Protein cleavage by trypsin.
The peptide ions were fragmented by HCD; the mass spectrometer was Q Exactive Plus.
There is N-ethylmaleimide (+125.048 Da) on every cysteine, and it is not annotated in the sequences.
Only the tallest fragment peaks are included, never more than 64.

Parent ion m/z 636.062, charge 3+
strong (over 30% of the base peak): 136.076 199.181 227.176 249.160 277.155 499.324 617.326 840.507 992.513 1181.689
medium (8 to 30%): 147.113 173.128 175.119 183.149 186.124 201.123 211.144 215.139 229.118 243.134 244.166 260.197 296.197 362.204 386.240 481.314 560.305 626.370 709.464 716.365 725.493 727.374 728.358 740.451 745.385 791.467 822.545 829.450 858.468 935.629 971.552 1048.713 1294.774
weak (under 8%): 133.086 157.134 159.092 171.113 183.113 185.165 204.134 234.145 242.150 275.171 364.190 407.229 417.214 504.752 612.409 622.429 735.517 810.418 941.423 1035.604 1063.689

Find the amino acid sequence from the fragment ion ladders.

Precursor at m/z 636.062 and 3+, hence neutral mass 1905.164 Da.

y ladder (C-terminus first), start = water + proton (19.018):
y1 147.113: +128.095 = K
y2 204.134: +57.021 = G
y3 275.171: +71.037 = A
y4 362.204: +87.033 = S
y6 560.305: +198.101 = a gap that could be P + T
y7 617.326: +57.021 = G
y8 745.385: +128.059 = Q
y9 858.468: +113.083 = L/I
y10 971.552: +113.084 = L/I
y12 1181.689: +210.137 = a gap that could be L/I + P
y13 1294.774: +113.085 = L/I
Mass difference, last y ion to MH+: 611.40 = an unresolved gap

b series read N-terminus first; origin at a proton (1.007):
b2 227.176: +226.169 = a gap consistent with L/I + L/I
b(n) 612.409: +385.233 = an unresolved gap
b(n) 725.493: +113.084 = L/I
b(n) 822.545: +97.052 = P
b(n) 935.629: +113.084 = L/I
b(n) 1048.713: +113.084 = L/I

From these steps alone: [gap 226.169][gap 385.233]LPLLLQG[gap 198.101]SAGK. Each L may be isoleucine.

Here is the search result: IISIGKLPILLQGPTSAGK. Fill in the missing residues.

Gap 226.169 -> II (226.168)
Gap 385.233 -> SIGK (385.233)
Gap 198.101 -> PT (198.100)
Whole peptide: calculated 1905.166 Da, measured 1905.164.

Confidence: 99%
Fragment annotation:
y_1: 147.113
internal IG: 171.113
internal IS-CO: 173.128
internal IS-H2O: 183.113
internal LP-CO: 183.149
y_2-H2O: 186.124
a_2: 199.181
internal IS: 201.123
y_2: 204.134
internal LP: 211.144
b_2: 227.176
internal LQ: 242.150
y_3: 275.171
b_3-H2O: 296.197
y_4: 362.204
y_8-H2O²⁺: 364.190
internal SIGK: 386.240
y_6: 560.305
b_6: 612.409
y_7: 617.326
b_7: 725.493
y_8-H2O: 727.374
y_8-NH3: 728.358
y_15²⁺: 740.451
y_8: 745.385
b_8: 822.545
y_17²⁺: 840.507
y_9: 858.468
b_9: 935.629
y_10: 971.552
b_10: 1048.713
y_12: 1181.689
y_13: 1294.774